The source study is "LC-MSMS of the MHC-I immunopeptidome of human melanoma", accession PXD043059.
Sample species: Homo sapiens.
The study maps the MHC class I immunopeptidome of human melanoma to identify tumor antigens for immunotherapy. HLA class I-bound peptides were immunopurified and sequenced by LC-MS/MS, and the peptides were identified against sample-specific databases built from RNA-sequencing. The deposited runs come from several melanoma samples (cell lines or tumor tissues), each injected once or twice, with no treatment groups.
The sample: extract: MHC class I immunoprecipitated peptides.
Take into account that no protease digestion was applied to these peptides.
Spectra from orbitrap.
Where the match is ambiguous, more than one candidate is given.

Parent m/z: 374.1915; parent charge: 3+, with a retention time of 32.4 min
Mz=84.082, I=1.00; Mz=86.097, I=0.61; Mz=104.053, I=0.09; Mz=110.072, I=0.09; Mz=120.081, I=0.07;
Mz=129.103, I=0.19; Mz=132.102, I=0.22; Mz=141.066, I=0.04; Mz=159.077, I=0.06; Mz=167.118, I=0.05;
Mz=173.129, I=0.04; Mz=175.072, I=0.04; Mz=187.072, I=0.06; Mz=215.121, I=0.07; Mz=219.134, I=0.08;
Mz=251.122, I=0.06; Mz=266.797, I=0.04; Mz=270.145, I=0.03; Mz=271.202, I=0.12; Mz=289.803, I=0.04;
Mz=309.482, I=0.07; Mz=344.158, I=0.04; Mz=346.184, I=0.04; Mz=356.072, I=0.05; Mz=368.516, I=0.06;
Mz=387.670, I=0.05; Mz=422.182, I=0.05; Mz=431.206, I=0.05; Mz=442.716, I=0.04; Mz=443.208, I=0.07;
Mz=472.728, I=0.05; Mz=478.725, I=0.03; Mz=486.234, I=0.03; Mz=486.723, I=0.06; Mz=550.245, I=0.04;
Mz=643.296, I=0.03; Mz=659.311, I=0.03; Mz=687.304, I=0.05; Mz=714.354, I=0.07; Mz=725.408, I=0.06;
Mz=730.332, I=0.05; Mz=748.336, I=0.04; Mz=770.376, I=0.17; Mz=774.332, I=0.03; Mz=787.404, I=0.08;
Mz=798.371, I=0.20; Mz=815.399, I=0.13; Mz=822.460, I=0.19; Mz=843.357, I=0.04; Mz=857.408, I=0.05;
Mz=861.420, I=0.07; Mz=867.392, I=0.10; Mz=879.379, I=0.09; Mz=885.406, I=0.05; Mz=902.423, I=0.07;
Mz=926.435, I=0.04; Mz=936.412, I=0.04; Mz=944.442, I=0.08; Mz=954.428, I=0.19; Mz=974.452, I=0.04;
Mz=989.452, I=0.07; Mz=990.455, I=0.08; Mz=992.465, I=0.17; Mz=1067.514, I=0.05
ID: KMFDRHSSL
Match probability: 99%
Alternative assignments: nothing close
Formula: C48H77N15O14S | Calculated mass: 1119.5495 Da | Mass error: +2.8 ppm | Bond coverage: 6 of 8 | Source protein: Clathrin heavy chain 1 (CLTC, Q00610) | Residues: 140-148 | Precursor neutral mass: 1119.553 Da | Order taken from the database: D4-H6
Fragment assignments:
- Imm-K-NH3, 84.082
- Imm-L/I, 86.097
- Imm-M, 104.053
- Imm-H, 110.072
- Imm-F, 120.081
- y1, 132.102
- y2, 219.134
- p-NH3+++, 368.516
- b7-H2O++, 442.716
- b7-NH3++, 443.208
- b8-H2O++, 486.234
- b8-NH3++, 486.723
- internal MFDR, 550.245
- y6, 714.354
- a6, 787.404
- b6-NH3, 798.371
- b6, 815.399
- y7, 861.420
- b7-NH3, 885.406
- b7, 902.423
- y8-H2O, 974.452
- b8, 989.452
- b8 isotope, 990.455
- y8, 992.465